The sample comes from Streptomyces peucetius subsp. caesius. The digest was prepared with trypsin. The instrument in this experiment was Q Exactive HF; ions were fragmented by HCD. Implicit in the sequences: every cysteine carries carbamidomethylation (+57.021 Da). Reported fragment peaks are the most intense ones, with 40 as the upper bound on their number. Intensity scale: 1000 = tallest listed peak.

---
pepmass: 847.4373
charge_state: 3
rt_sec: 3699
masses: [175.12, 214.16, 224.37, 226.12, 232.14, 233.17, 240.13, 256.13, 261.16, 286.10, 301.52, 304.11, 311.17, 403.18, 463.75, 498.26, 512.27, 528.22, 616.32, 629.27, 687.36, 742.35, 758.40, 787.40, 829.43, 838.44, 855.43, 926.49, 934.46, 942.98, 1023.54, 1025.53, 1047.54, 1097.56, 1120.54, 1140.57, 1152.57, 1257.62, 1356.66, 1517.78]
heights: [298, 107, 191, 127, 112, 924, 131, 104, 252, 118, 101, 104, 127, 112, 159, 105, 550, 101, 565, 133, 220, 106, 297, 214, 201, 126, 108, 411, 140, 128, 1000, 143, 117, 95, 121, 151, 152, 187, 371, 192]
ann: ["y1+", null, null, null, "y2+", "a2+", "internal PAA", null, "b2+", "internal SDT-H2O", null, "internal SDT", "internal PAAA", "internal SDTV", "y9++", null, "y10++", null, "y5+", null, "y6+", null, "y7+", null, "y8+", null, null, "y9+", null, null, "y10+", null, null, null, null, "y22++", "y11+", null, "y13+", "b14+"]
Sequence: FLSDTVLLTGHGFEPPAAAPTWGR
Match probability: 90%
Formula: C118H174N30O33 | Calculated mass: 2539.2860 Da | Explained intensity: 72% | Bonds covered: 11 of 23 | Source protein: Cobaltochelatase subunit CobN (cobN, A0ABY6I545) | Position in protein: 131-154